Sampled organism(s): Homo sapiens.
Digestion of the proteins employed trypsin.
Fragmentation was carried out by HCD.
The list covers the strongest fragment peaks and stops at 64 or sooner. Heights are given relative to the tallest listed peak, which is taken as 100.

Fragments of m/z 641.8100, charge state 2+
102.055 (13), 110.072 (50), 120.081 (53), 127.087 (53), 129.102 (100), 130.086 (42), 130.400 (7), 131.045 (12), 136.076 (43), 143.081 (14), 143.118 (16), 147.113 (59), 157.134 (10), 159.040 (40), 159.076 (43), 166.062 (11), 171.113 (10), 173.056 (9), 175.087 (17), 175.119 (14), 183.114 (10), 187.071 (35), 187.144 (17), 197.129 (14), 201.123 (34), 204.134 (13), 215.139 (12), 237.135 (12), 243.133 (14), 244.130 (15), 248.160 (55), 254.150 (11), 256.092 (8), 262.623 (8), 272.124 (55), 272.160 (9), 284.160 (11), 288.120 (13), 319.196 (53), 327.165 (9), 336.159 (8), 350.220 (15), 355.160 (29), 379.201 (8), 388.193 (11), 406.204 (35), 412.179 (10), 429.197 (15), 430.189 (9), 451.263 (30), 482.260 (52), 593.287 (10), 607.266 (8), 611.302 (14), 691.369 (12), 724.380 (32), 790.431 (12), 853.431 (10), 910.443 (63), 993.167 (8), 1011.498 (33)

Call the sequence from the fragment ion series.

The 2+ precursor ion, m/z 641.8100, has neutral mass 1281.605 Da.

For the y series, read from the C-terminus and start from water plus a proton (19.018):
y1 147.113: +128.095 = K
y2 248.160: +101.047 = T
y3 319.196: +71.036 = A
y4 482.260: +163.064 = Y
y5 611.302: +129.042 = E
y6 724.380: +113.078 = L/I
y7 853.431: +129.051 = E
y8 910.443: +57.012 = G
y9 1011.498: +101.055 = T
Between the last y ion and the whole peptide (MH+): 271.11 = a gap that fits D + R (order open)

b series, read from the N-terminus, beginning at a proton (1.007):
b1 159.040: +158.033 = D with the terminal +43.01
b2 272.124: +113.084 = L/I
b4 430.189: +158.065 = a gap that fits A + S, or G + T (order open)

The peptide in the match is (+43.01)-DLTGELEYATK, at 1281.609 Da by calculation. Caveat: nothing in these steps tells L from I.

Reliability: 99%
Explained peaks:
y1 +K 147.113
y2 +T 248.160
y3 +A 319.196
y4 +Y 482.260
y5 +E 611.302
y6 +L 724.380
y7 +E 853.431
y8 +G 910.443
y9 +T 1011.498
b1 +(+43.01)-D 159.040
b2 +L 272.124
b4 +TG 430.189
y1-H2O 129.102
y1-NH3 130.086
y5-H2O 593.287
b3-H2O 355.160
b4-H2O 412.179
a1 131.045
a2 244.130
TG internal 159.076
GE internal 187.071
LT-CO internal 187.144
LT-H2O internal 197.129
LT internal 215.139
EL internal 243.133
LTG-H2O internal 254.150
LTG internal 272.160
TGE internal 288.120
GELE internal 429.197
imm(E) 102.055
imm(Y) 136.076